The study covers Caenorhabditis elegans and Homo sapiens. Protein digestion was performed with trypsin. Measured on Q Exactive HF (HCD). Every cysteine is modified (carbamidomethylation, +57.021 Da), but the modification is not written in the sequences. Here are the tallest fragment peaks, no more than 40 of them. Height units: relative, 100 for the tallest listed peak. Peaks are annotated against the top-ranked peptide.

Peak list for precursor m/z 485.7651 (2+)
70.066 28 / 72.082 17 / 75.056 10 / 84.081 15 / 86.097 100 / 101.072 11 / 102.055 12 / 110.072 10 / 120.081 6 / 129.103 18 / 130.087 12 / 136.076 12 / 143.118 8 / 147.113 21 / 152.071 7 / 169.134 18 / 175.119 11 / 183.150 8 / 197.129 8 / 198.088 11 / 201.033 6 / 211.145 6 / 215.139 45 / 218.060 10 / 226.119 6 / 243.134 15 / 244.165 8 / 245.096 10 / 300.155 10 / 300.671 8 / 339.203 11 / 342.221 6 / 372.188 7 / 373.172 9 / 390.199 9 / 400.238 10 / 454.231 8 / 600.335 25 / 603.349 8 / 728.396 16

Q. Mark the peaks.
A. 70.066: imm. P, 84.081: imm. K-NH3, 86.097: imm. L/I, 101.072: imm. Q, 102.055: imm. E, 129.103: y(1)-H2O, 130.087: y(1)-NH3, 147.113: y(1), 183.150: int PI-CO, 211.145: int PI, 215.139: a(2), 226.119: int GAP, 243.134: b(2), 300.155: b(3), 300.671: y(5)++, 339.203: int PIQ, 372.188: y(3)-H2O, 373.172: y(3)-NH3, 390.199: y(3), 454.231: int PIQD, 600.335: y(5), 728.396: y(7)

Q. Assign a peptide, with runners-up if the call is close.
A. LEGAPIQDK (very high)

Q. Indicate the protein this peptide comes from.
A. Aminopeptidase-like protein AC3.5 (AC3.5, Q17405, Caenorhabditis elegans), residues 817 to 825.

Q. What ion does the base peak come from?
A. What appears at m/z 86.097 is imm. L/I, namely the immonium ion of leucine or isoleucine.